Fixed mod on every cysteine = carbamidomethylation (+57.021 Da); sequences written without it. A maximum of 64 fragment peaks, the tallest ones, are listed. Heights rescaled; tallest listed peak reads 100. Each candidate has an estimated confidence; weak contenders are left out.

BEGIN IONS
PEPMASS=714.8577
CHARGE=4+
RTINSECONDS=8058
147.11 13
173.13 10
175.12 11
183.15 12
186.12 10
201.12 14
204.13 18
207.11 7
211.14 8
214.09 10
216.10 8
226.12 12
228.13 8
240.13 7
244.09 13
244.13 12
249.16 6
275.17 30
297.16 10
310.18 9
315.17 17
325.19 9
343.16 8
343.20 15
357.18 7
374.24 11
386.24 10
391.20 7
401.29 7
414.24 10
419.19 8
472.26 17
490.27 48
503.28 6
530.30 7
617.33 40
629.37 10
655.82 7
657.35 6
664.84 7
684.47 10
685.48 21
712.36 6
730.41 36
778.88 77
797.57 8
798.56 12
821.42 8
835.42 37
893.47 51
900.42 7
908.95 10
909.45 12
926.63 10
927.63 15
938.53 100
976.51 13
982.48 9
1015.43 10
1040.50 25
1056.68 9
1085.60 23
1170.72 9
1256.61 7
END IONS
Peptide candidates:
1. VTNVKDGTTHSTSLDLFM[+15.9949]YLNEVAGK: 99%
Precursor error: +0.2 ppm | Bond coverage: 14 of 25 | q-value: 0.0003 | From protein: Argininosuccinate synthase (Ass1, P09034) | Residues: 235-260 | Protein's organism: Rattus norvegicus | Neutral mass: 2855.402 Da
Peak annotations: 778.88 (b15^2), 893.47 (y8), 617.33 (y6), 835.42 (b16^2), 730.41 (y7), 275.17 (y3), 1040.50 (y9), 204.13 (y2), 315.17 (b3), 343.20 (int(VKD)), 201.12 (b2), 244.09 (int(NE)), 147.11 (y1), 976.51 (y9-CH4SO), 244.13 (int(KD)), 909.45 (b17^2 13C), 374.24 (y4), 186.12 (y2-H2O), 297.16 (b3-H2O), 173.13 (a2), 908.95 (b17^2), 982.48 (b18^2), 228.13 (int(LN)), 216.10 (int(TN)), 391.20 (int(YLN)), 357.18 (int(LNE)), 655.82 (b13-H2O^2), 503.28 (y5), 657.35 (b6), 712.36 (b14-H2O^2)

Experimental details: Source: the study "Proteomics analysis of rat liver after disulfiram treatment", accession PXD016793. In terms of species, the sample is from Rattus norvegicus. Recorded for this sample: strain: Sprague-Dawley; material: liver; treatment: disulfiram; dose: 100 mg/kg body weight; medium: standard diet; time: 12 weeks. Digestion enzyme: trypsin. Instrument: Q Exactive (fragmentation by HCD).